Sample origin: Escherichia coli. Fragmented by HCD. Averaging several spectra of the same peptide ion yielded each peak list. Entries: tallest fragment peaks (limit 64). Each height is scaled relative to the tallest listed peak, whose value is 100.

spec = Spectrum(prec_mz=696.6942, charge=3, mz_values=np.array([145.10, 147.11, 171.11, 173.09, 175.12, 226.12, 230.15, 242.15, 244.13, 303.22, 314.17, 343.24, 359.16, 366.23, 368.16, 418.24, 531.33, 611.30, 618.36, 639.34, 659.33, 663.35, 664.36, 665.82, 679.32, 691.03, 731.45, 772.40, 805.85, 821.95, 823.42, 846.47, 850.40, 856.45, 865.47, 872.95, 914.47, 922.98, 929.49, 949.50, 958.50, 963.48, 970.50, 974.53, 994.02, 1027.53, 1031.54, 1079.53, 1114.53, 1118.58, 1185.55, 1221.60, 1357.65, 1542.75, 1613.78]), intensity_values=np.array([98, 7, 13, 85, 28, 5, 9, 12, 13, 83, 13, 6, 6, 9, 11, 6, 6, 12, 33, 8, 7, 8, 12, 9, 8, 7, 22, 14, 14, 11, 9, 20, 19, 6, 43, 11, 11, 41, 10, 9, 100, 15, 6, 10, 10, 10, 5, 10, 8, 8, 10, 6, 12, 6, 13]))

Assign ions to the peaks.
m/z 175.12: y1 +R
m/z 303.22: y2 +K
m/z 418.24: y3 +D
m/z 531.33: y4 +I
m/z 618.36: y5 +S
m/z 731.45: y6 +I
m/z 366.23: y6^2+
m/z 846.47: y7 +D
m/z 974.53: y9 +GA
m/z 1118.58: y11 +GS
m/z 821.95: y16^2+
m/z 865.47: y17^2+ +S
m/z 922.98: y18^2+ +D
m/z 958.50: y19^2+ +A
m/z 639.34: y19^3+
m/z 994.02: y20^2+ +A
m/z 173.09: b2 +TA
m/z 244.13: b3 +A
m/z 359.16: b4 +D
m/z 772.40: b8
m/z 970.50: b10 +PT
m/z 1027.53: b11 +G
m/z 1357.65: b15
m/z 679.32: b15^2+
m/z 914.47: y18-NH3^2+
m/z 949.50: y19-H2O^2+
m/z 226.12: b3-H2O
m/z 145.10: a2
m/z 691.03: parent-NH3^3+

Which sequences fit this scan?
- TAADSGRLPTGSGADISIDKR | 99%